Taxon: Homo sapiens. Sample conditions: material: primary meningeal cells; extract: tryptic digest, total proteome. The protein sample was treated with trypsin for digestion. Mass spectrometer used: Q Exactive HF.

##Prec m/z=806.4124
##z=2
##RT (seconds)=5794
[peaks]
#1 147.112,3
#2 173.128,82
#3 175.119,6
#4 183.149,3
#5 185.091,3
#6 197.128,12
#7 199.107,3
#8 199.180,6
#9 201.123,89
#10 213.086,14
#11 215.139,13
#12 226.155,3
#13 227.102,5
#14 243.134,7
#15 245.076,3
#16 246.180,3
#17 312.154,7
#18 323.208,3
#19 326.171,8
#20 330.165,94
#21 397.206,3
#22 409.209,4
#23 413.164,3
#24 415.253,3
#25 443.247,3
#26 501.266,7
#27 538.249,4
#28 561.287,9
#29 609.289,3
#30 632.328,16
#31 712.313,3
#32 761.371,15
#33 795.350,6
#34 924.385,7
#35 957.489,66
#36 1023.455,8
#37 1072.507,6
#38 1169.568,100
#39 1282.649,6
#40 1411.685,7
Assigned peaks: 147.112 y1 +K | 246.180 y2 +V | 561.287 y5 +GEE | 632.328 y6 +A | 761.371 y7 +E | 957.489 y9 +PV | 1072.507 y10 +D | 1169.568 y11 +P | 1282.649 y12 +I | 1411.685 y13 +E | 201.123 b2 +TV | 330.165 b3 +E | 443.247 b4 +I | 312.154 b3-H2O | 173.128 a2 | 415.253 a4 | 185.091 int. PD-CO | 197.128 int. PV | 213.086 int. PD | 215.139 int. EI-CO | 243.134 int. EI | 326.171 int. IPD | 397.206 int. PVEA | 409.209 int. PDPV | 538.249 int. PDPVE | 609.289 int. PDPVEA
Assignment: TVEIPDPVEAGEEVK
Chance of being right: 0.99
Also possible: nothing close
Elemental formula: C70H114N16O27; Monoisotopic mass: 1610.8039 Da; Intensity explained: 90%; Cleavages seen: 10 of 14; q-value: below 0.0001; Observed mass: 1610.810 Da